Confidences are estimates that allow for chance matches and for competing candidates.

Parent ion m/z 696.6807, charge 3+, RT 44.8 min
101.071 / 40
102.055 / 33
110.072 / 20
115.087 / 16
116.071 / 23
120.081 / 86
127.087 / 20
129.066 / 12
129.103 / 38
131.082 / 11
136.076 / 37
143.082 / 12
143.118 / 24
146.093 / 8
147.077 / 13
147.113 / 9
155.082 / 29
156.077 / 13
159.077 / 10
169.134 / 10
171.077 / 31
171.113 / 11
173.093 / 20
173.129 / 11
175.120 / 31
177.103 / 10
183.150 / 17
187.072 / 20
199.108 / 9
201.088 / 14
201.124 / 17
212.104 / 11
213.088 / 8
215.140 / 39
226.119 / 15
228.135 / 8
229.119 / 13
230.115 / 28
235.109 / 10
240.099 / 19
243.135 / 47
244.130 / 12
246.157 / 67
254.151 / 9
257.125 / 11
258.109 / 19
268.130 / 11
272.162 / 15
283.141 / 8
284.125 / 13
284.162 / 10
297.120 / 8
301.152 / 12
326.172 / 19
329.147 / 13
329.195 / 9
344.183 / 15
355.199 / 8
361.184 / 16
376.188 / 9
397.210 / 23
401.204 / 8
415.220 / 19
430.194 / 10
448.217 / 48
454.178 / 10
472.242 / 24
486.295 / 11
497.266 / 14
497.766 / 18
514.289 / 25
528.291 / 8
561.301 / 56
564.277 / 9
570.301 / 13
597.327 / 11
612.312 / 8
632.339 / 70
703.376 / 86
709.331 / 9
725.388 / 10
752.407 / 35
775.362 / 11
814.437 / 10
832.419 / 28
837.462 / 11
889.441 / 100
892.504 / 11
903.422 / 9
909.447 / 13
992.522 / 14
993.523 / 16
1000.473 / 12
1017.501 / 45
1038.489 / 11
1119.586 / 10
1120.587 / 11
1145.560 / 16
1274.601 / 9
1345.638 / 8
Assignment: LETAVTQAEQQGEAALSDAR (prob. 99%)
Elemental formula: C85H142N26O35
Bonds covered: 17 of 19
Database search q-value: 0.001
Neutral mass: 2087.020 Da
Residues whose order the peaks leave open: L1-E2, T6-Q7
Fragment annotation:
ion	m/z
immonium Q	101.071
immonium E	102.055
internal AA-CO	115.087
internal AA	143.082
internal AV-CO	143.118
internal TA-H2O	155.082
internal GE-CO	159.077
internal AV	171.113
internal TA	173.093
internal VT-CO	173.129
y1	175.120
internal GE	187.072
internal AE	201.088
internal VT	201.124
internal TQ-H2O	212.104
a2	215.140
internal TQ	230.115
internal EQ-H2O	240.099
b2	243.135
y2	246.157
internal TAV-H2O	254.151
internal QQ	257.125
internal EQ	258.109
internal TAV	272.162
internal TQA-H2O	283.141
internal TQA	301.152
b3-H2O	326.172
internal QAE	329.147
b3	344.183
y3	361.184
b4-H2O	397.210
internal ETAV	401.204
b4	415.220
internal TQAE	430.194
y4	448.217
a5	486.295
b5	514.289
y5	561.301
y11-H2O 2+	564.277
b6-H2O	597.327
y6	632.339
y7	703.376
b7-H2O	725.388
b8	814.437
y8	832.419
y9	889.441
y10-NH3	1000.473
y10	1017.501
y11	1145.560
y12	1274.601
y13	1345.638

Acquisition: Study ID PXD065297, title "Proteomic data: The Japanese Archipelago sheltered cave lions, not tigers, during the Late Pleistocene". Sample conditions: organism: Panthera tigris; material: bone; setting: modern museum specimen; extract: ammonium bicarbonate extraction, trypsin digestion. The digest was prepared with trypsin. Instrument used: Orbitrap Exploris 480. Fragmentation used: HCD.